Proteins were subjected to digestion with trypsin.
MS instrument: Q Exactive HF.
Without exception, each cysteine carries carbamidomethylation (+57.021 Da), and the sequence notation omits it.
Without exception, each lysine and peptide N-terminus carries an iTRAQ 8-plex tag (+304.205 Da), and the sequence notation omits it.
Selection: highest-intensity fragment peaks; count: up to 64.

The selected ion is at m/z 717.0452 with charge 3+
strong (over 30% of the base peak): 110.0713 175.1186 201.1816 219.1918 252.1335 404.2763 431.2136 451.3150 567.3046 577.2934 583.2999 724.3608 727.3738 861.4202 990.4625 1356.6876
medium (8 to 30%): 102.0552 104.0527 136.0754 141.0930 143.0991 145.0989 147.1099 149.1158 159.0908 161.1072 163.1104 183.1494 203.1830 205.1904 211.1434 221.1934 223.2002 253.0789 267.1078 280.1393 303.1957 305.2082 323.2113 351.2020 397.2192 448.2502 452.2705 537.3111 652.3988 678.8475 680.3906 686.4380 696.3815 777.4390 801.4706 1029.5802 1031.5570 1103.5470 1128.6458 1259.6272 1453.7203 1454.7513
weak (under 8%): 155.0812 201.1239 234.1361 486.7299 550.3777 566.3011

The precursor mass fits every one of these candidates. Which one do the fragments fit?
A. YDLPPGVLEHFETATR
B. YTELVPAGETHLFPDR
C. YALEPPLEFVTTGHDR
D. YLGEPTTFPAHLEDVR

Select A (YDLPPGVLEHFETATR). The b and y ions that match come to 14 for A, 1 for B, 2 for C and 1 for D.

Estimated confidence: firm, 99%
Fragment annotation: 175.1186 y1, 448.2502 y4, 577.2934 y5, 724.3608 y6, 861.4202 y7, 431.2136 y7^2+, 990.4625 y8, 1103.5470 y9, 1259.6272 y11, 1356.6876 y12, 678.8475 y12^2+, 727.3738 y13^2+, 583.2999 b2, 696.3815 b3, 486.7299 y8-H2O^2+, 155.0812 PG internal, 183.1494 LP-CO internal, 211.1434 LP internal, 252.1335 PPG internal, 267.1078 EH internal, 351.2020 PPGV internal, 102.0552 imm(E), 110.0713 imm(H), 136.0754 imm(Y)